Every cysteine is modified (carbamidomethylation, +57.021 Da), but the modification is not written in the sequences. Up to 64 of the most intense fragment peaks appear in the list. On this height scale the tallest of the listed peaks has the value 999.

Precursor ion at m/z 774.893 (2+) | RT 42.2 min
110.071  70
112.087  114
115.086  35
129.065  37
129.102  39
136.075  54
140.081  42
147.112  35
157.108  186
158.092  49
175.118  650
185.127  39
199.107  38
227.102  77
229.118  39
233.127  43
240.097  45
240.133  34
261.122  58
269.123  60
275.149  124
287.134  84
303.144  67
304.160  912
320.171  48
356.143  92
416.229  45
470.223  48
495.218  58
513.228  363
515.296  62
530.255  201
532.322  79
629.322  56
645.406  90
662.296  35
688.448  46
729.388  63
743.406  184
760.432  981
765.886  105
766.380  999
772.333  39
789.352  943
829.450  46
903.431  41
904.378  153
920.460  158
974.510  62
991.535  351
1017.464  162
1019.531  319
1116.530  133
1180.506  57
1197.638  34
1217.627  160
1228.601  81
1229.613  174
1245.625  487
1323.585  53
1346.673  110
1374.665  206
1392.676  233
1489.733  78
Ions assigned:
| m/z | ion |
|---|---|
| 112.087 | Imm-R-NH3 |
| 136.075 | Imm-Y |
| 157.108 | y1-H2O |
| 158.092 | y1-NH3 |
| 175.118 | y1 |
| 199.107 | internal PE-CO |
| 227.102 | internal PE |
| 229.118 | internal LD |
| 287.134 | y2-NH3 |
| 303.144 | b2-NH3 |
| 304.160 | y2 |
| 320.171 | b2 |
| 356.143 | internal PEE |
| 416.229 | b3-NH3 |
| 513.228 | y4-NH3 |
| 515.296 | b4-NH3 |
| 530.255 | y4 |
| 532.322 | b4 |
| 629.322 | y5 |
| 645.406 | b5 |
| 743.406 | b6-NH3 |
| 760.432 | b6 |
| 765.886 | prec-H2O++ |
| 766.380 | prec-NH3++ |
| 772.333 | y6-NH3 |
| 789.352 | y6 |
| 903.431 | b7-NH3 |
| 904.378 | y7 |
| 920.460 | b7 |
| 991.535 | a8 |
| 1017.464 | y8 |
| 1019.531 | b8 |
| 1116.530 | y9 |
| 1217.627 | a10 |
| 1228.601 | b10-NH3 |
| 1229.613 | y10 |
| 1245.625 | b10 |
| 1346.673 | a11 |
| 1374.665 | b11 |
| 1392.676 | y11 |
Peptide: RYLVLDCVPEER
Estimated confidence: 0.99
Other candidates: nothing close
PTMs: only the fixed ones
Elemental formula: C67H109N19O21S
Bond coverage: 10 of 11
Source protein: Transcription elongation regulator 1 (TCERG1, O14776)
Location: 1056-1067
Species: Homo sapiens
Order not shown by the fragments: P9-E10

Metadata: The sample was taken from Homo sapiens. The sample: strain: HEK293; material: cells; extract: total proteome; method: SILAC labelling; fraction: 06. Protease: trypsin. The peptide ions were fragmented by HCD.